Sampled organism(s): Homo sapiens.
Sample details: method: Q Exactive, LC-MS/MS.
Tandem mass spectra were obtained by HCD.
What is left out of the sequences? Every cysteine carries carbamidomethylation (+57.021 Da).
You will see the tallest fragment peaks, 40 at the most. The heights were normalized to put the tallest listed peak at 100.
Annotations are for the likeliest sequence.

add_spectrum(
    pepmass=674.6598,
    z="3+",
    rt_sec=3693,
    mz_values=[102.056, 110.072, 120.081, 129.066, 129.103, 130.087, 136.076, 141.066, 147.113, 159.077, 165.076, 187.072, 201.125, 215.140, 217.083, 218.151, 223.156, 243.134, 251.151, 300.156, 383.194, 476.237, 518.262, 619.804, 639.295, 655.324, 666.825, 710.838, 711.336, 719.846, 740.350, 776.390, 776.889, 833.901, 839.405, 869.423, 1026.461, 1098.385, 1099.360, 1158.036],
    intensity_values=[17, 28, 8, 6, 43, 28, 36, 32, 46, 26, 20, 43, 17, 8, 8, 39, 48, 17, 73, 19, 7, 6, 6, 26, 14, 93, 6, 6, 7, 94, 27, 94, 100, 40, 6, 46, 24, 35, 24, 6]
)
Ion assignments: {"y13++ M+1": 776.889, "y13++": 776.390, "y12++": 719.846, "y11++": 655.324, "y15++": 869.423, "y1": 147.113, "y1-H2O": 129.103, "AD internal": 187.072, "y14++": 833.901, "y2": 218.151, "imm. Y": 136.076, "y1-NH3": 130.087, "y6": 740.350, "AD-CO internal": 159.077, "y10++": 619.804, "ADL internal": 300.156, "y2-NH3": 201.125, "imm. E": 102.056, "LE internal": 243.134, "y5": 639.295, "LE-CO internal": 215.140, "y12-NH3++": 711.336, "y12-H2O++": 710.838, "y4": 476.237, "a1": 129.066}
Interpretation: [Acetyl]-NKADLEAQRDVTYEEAK [highly likely, 90%]
Mods: acetylation on the N-terminus | Formula: C85H136N24O33 | Cleavages seen: 11 of 16 | From protein: Ras-related protein Rab-14 (RAB14, P61106) | Order not fixed by the main ion series: N1-K2, Q8-V11